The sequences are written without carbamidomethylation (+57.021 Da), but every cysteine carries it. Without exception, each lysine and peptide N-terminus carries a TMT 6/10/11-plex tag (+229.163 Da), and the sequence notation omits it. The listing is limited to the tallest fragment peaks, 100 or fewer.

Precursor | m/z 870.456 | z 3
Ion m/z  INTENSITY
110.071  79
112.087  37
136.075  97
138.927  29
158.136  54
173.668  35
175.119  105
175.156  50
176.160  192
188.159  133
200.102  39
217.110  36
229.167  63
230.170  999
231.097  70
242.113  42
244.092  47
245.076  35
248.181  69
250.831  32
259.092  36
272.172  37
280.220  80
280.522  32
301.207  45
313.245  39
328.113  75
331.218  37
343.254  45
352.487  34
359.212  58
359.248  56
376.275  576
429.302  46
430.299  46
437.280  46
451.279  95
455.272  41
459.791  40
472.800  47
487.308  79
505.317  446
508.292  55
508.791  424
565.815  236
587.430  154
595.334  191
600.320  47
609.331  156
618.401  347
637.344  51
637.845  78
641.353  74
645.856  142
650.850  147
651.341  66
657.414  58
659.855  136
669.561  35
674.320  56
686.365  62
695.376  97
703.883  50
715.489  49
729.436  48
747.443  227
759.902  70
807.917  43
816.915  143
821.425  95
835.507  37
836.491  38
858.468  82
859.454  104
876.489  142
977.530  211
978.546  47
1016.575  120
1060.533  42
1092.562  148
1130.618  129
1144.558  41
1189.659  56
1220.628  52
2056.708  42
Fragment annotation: y1 +K at 376.28; y2 +E at 505.32; y3 +L at 618.40; y4 +E at 747.44; y5 +E at 876.49; y6 +T at 977.53; y7 +D at 1092.56; y8 +Q at 1220.63; b1 +K at 587.43; b2 +Q at 715.49; b4++ +GE at 451.28; b5 +D at 1016.58; b5++ at 508.79; b6 +N at 1130.62; b6++ at 565.82; b7++ +S at 609.33; b8++ +T at 659.86; b9++ +A at 695.38; b11++ +QD at 816.92; y1-NH3 at 359.25; y2-H2O at 487.31; y4-H2O at 729.44; y5-H2O at 858.47; y5-NH3 at 859.45; b7-H2O++ at 600.32; b8-H2O++ at 650.85; b8-NH3++ at 651.34; b9-H2O++ at 686.37; b11-H2O++ at 807.92; int(AQ) at 200.10; int(TE) at 231.10; int(QD) at 244.09; int(ED) at 245.08; int(EE) at 259.09; intact tag at 230.17
Rank 1: KQGEDNSTAQDTEELEK
Estimated confidence: 0.99
Modifications: only the fixed ones; Monoisotopic mass: 2608.3437 Da; Share of listed intensity explained: 66%; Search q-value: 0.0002; Measured neutral mass: 2608.346 Da

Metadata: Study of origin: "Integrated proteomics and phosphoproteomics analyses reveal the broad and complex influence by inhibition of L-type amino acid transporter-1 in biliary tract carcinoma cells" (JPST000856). The sample comes from Homo sapiens. The sample: strain: KKU-213; material: biliary tract cancer cells; extract: whole proteome. For digestion, trypsin was used. The instrument used was Q Exactive.